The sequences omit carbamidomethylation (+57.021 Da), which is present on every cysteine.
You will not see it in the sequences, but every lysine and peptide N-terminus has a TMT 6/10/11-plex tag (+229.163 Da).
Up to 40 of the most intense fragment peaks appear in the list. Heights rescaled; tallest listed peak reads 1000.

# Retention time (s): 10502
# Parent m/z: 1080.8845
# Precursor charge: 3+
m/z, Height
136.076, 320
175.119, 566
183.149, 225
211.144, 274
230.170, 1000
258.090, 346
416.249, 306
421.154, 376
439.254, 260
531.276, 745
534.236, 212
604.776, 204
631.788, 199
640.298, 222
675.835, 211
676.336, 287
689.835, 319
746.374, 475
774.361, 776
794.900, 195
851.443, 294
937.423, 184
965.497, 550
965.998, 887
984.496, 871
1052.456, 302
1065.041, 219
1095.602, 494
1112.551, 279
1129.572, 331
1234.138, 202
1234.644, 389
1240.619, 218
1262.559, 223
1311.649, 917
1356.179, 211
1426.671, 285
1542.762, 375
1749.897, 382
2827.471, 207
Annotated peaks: {"immonium Y": 136.076, "y1": 175.119, "internal LP-CO": 183.149, "internal LP": 211.144, "tag ion": 230.170, "internal PC": 258.090, "b1": 416.249, "internal PCY": 421.154, "internal PLLD": 439.254, "b2": 531.276, "internal PCYL": 534.236, "b7++": 604.776, "b8-NH3++": 631.788, "b8++": 640.298, "b9++": 689.835, "b10++": 746.374, "b4": 774.361, "b11++": 794.900, "b12++": 851.443, "b5": 937.423, "b14++": 965.497, "b14++ isotope": 965.998, "y7": 984.496, "b6": 1052.456, "b16++": 1065.041, "y8": 1112.551, "y20++": 1234.138, "y20++ isotope": 1234.644, "y9": 1240.619, "b8-NH3": 1262.559, "y10": 1311.649, "y11": 1426.671, "y14": 1749.897}
Proposed sequence: WDQDYDRAVLPLLDAQQPCYLLYR
P(correct): 99%
Elemental formula: C145[13C]4H223N36[15N]O42S; Precursor error: +1.2 ppm; Share of listed intensity explained: 86%; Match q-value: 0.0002; Species: Homo sapiens; Residues the ladder does not order: Q3-D4, P18-Y23

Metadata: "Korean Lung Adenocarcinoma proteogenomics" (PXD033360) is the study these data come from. Biological source: Homo sapiens. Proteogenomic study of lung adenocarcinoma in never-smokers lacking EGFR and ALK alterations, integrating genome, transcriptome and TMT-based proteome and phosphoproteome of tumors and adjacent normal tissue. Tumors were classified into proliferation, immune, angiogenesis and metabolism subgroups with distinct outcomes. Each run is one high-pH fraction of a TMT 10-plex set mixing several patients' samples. The sample: material: lung tissue; clinical group: never-smoker lung adenocarcinoma without EGFR or ALK alteration; extract: tryptic peptides, high-pH reversed-phase fraction, global proteome; fraction: 24. Protein cleavage by trypsin. Instrument = Q Exactive; fragmentation = HCD.